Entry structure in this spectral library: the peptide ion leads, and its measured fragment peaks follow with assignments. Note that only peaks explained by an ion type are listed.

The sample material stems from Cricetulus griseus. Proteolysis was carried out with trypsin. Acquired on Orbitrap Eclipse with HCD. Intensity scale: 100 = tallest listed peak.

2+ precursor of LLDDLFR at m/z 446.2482
112.087; 1 (immonium R-NH3)
120.080; 8 (immonium F)
175.118; 10 (y1)
199.180; 64 (a2)
201.123; 4 (int. LD-CO)
227.175; 11 (b2)
229.118; 4 (int. LD)
305.160; 4 (y2-NH3)
322.186; 4 (y2)
342.205; 1 (b3)
344.145; 4 (int. LDD)
435.270; 20 (y3)
550.296; 22 (y4)
647.310; 2 (y5-H2O)
648.299; 2 (y5-NH3)
665.323; 100 (y5)
778.408; 42 (y6)
Probability: 99%